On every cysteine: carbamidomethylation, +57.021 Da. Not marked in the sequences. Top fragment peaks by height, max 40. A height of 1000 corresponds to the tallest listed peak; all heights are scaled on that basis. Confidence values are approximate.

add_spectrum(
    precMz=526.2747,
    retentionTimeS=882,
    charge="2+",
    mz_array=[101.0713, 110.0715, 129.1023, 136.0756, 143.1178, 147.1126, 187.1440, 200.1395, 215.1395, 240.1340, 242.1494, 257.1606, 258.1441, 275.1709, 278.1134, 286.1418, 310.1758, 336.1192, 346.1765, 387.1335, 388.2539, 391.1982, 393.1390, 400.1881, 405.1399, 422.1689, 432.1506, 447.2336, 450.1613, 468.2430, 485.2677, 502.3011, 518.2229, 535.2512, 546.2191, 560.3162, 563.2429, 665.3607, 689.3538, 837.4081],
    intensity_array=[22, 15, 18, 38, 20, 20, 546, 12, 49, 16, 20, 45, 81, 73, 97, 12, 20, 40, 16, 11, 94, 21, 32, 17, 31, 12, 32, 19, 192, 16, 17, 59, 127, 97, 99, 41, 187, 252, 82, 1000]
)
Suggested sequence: TLGDYNIQK (0.99)
Formula: C46H74N12O16
Calculated mass: 1050.5346 Da
Share of listed intensity explained: 76%
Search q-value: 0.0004
From protein: Ubiquitin-like domain-containing protein (PPAR00522_LOCUS5464, A0A7S0UQE0)
Protein positions: 55-63
Observed mass: 1050.535 Da
Fragment matches: 147.1126 is y1, 275.1709 is y2, 388.2539 is y3, 502.3011 is y4, 665.3607 is y5, 837.4081 is y7, 215.1395 is b2, 129.1023 is y1-H2O, 257.1606 is y2-H2O, 258.1441 is y2-NH3, 485.2677 is y4-NH3, 187.1440 is a2, 242.1494 is int. IQ, 278.1134 is int. YN, 286.1418 is int. LGD, 336.1192 is int. GDY, 391.1982 is int. YNI, 393.1390 is int. DYN, 450.1613 is int. GDYN, 101.0713 is Q immonium, 136.0756 is Y immonium

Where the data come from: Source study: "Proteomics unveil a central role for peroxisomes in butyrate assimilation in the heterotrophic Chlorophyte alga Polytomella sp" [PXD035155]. Sample organism: Polytomella sp. SAG 198.80. Experimental condition: strain: SAG 198.80; material: cells; medium: HBP medium with butyrate (1 gC/L); time: exponential growth phase. Peptides were generated by digestion with trypsin. Measurements were performed with Q Exactive HF as the instrument.